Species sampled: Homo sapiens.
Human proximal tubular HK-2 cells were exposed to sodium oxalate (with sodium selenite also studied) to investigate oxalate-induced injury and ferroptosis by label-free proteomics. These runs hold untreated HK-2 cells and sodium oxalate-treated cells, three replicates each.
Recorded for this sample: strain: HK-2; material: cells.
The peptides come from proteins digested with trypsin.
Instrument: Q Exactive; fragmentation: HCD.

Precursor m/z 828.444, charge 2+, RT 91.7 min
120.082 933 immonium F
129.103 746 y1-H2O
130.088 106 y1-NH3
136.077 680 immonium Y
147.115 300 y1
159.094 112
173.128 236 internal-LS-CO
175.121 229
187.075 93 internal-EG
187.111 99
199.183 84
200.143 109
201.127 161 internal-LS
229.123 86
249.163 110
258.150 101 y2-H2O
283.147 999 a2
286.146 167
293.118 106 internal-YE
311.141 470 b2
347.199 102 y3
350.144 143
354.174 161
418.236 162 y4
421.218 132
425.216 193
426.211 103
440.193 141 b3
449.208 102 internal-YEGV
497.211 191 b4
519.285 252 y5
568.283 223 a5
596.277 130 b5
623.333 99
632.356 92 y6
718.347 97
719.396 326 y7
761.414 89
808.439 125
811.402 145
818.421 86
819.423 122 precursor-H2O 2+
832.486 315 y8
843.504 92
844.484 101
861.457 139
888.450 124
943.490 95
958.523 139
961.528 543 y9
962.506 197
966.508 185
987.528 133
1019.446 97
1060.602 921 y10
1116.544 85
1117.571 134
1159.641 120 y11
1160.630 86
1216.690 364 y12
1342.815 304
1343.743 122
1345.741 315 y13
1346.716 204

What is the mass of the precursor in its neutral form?
Multiplying (m/z − 1.00728) by 2 gives a neutral mass of 1654.873 Da.

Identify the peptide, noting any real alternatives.
FYEGVVELSLTAAEK, 99%

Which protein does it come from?
Nuclear pore complex protein Nup155 (NUP155, O75694), residues 925 to 939.

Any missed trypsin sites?
Missed sites: 0.

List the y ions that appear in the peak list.
y1, y3, y4, y5, y6, y7, y8, y9, y10, y11, y12 and y13.